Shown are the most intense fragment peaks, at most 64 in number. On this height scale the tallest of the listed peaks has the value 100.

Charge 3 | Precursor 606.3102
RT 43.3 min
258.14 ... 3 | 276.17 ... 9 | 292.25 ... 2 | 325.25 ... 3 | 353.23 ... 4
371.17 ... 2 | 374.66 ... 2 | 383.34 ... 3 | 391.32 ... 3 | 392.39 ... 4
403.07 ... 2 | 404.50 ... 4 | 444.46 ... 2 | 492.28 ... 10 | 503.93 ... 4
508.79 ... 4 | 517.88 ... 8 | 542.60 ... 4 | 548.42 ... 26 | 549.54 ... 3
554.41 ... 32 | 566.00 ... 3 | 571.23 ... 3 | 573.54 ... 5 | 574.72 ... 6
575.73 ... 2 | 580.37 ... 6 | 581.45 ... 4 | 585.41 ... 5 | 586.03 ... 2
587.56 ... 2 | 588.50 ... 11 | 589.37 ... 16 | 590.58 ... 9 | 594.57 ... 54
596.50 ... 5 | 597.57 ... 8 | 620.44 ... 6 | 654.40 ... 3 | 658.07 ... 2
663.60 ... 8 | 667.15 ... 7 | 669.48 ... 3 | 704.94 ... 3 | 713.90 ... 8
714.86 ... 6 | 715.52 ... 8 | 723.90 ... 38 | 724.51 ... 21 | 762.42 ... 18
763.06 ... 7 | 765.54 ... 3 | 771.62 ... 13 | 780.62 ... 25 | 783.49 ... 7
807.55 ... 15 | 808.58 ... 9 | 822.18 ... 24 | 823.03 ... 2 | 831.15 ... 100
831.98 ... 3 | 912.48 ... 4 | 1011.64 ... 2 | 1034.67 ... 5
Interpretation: GVTINIAHVEYQTDTR (confidence 0.99)
Molecular formula: C78H125N23O27
Mass error: -1.5 ppm
Bonds covered: 11 of 15
Neutral mass: 1815.909 Da
Order taken from the database: G1-V2, N5-A7, T15-R16
Assignments: 276.17 = y(2); 353.23 = b(4)-H2O; 371.17 = b(4); 391.32 = y(3); 492.28 = y(4); 517.88 = b(10)^2; 554.41 = y(14)^3; 580.37 = b(6)-H2O; 620.44 = y(5); 669.48 = b(7); 713.90 = b(13)^2; 723.90 = y(12)^2; 762.42 = b(14)-H2O^2; 771.62 = b(14)^2 or y(13)-H2O^2; 780.62 = y(13)^2; 783.49 = y(6); 822.18 = b(15)^2 or y(14)-H2O^2; 831.15 = y(14)^2; 912.48 = y(7); 1011.64 = y(8); 1034.67 = b(10)

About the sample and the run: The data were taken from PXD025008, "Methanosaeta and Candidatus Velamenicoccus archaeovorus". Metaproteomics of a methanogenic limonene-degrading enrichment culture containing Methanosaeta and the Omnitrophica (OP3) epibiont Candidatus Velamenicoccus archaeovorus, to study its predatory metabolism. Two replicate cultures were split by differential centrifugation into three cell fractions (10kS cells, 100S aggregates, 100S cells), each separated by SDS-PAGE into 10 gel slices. Sample details: run type: fraction series; organism: Methanosaeta and Candidatus Velamenicoccus archaeovorus (enrichment culture); material: cells; medium: methanogenic medium with limonene as carbon source; fraction: gel slice 01. Protein digestion was performed with trypsin. Spectra were acquired by CID fragmentation; the instrument was LTQ Orbitrap Velos. The fragment scans are low resolution (about ±0.5 m/z).